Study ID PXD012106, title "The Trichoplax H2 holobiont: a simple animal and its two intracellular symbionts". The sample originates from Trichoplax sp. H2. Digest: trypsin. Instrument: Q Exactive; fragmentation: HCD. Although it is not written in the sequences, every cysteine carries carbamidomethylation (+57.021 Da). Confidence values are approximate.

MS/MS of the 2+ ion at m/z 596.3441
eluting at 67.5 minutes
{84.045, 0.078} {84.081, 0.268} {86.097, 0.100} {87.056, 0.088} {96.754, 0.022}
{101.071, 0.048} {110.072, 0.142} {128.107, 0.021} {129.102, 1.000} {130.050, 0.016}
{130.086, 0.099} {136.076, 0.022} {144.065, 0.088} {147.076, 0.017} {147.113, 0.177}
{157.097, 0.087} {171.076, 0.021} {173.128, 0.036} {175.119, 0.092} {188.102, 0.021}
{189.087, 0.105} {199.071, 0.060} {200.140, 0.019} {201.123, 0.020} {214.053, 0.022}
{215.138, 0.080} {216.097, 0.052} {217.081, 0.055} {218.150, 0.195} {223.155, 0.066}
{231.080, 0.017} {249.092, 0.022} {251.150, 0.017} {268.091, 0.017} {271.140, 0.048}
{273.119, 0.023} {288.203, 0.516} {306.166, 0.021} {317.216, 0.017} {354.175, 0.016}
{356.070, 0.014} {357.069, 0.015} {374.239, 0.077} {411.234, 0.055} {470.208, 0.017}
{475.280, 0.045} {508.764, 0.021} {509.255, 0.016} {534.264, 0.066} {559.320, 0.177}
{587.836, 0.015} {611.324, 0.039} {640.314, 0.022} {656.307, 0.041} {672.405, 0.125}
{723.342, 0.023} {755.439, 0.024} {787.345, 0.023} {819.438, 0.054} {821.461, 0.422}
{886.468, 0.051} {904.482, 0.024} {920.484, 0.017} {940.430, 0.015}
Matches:
* ELKPLHADIR, very likely
Molecular formula: C53H90N16O15 | Theoretical neutral mass: 1190.6772 Da | Cleavages seen: 5 of 9 | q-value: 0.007 | Protein match: SCP2 domain-containing protein (TRIADDRAFT_59382, B3S4X5) | Order not shown by the fragments: E1-L2, P4-L5, H6-D8
Peak labels: imm(E-H2O) at 84.045 | imm(K-NH3) at 84.081 | imm(L/I) at 86.097 | imm(H) at 110.072 | y1+ at 175.119 | a2+ at 215.138 | y2+ at 288.203 | y5++ at 306.166 | y7++ at 411.234 | y8++ at 475.280 | internal-PLHAD at 534.264 | parent-NH3++ at 587.836 | y5+ at 611.324 | y7+ at 821.461 | b8-H2O+ at 886.468 | b8+ at 904.482
Looks chimeric with: VGNTM(ox)IGQGVAK (2+), giving y1+ at 147.113 | b2+ at 157.097 | y2+ at 218.150 | b3+ at 271.140 | y3+ at 317.216 | y4+ at 374.239 | y6+ at 559.320 | y7+ at 672.405 | y8+ at 819.438 | y9+ at 920.484